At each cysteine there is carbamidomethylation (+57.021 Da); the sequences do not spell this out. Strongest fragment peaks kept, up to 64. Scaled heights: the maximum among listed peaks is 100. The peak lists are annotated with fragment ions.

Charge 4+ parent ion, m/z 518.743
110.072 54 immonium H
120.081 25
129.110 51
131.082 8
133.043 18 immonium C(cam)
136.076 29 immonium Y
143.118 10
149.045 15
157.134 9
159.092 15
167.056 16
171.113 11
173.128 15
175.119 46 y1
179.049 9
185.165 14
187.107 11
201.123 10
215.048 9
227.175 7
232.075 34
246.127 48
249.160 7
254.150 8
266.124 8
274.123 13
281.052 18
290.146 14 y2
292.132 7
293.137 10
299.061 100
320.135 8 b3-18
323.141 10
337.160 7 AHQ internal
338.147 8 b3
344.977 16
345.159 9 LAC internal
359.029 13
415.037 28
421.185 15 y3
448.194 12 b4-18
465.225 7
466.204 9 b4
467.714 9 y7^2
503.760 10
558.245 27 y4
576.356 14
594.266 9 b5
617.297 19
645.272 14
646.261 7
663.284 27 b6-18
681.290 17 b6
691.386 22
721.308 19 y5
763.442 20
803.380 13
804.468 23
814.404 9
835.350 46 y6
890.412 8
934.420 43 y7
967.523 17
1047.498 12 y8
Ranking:
1. EAHQQSLACIVNYHMDR | 0.99
Elemental formula: C86H134N28O28S2 | Monoisotopic mass: 2070.9364 Da | Explained intensity: 37% | Bond coverage: 12 of 16 | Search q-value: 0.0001 | Protein's organism: Homo sapiens | Precursor neutral mass: 2070.943 Da

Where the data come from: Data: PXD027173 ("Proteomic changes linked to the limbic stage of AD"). The sample was prepared from Homo sapiens. Conditions of this sample: material: brain tissue, entorhinal cortex; clinical group: Alzheimer's disease (Braak stage III-IV); extract: NAS-d3 chemical acetylation, unenriched peptides (global proteome and acetylome). Proteins were subjected to digestion with trypsin. Instrument used: Q Exactive HF. Fragmentation used: HCD.